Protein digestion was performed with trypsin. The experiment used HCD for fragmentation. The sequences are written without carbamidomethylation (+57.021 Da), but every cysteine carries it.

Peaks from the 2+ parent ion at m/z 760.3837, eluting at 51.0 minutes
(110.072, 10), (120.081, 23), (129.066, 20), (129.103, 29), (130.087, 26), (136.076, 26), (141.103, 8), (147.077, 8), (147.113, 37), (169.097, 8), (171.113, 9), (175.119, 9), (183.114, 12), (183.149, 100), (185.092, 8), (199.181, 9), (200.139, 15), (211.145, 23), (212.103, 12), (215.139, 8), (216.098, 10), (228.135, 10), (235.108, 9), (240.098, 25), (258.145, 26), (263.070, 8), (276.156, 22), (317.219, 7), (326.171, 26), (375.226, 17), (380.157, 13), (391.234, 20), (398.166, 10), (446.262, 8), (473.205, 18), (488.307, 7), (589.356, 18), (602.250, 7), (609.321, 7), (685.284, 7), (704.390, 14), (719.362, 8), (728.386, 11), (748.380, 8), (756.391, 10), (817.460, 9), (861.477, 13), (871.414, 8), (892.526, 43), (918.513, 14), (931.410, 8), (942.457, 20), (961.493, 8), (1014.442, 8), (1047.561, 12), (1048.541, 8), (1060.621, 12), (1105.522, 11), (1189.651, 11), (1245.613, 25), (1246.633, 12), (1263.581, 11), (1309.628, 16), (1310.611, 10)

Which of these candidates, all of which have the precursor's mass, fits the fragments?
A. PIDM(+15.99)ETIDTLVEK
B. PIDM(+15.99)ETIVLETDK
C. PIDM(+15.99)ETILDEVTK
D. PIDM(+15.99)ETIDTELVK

Best fit: A

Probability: 99%
Labelled peaks: y1 at 147.113 | y2 at 276.156 | y3 at 375.226 | y4 at 488.307 | y5 at 589.356 | y6 at 704.390 | y7 at 817.460 | y8 at 918.513 | y9 at 1047.561 | y11 at 1309.628 | b2 at 211.145 | b3 at 326.171 | b4 at 473.205 | b5 at 602.250 | b8 at 931.410 | y1-18 at 129.103 | y1-17 at 130.087 | y2-18 at 258.145 | b6-18 at 685.284 | b9-18 at 1014.442 | a2 at 183.149 | parent-64^2 at 728.386 | TI internal at 215.139 | DM(+15.99) internal at 263.070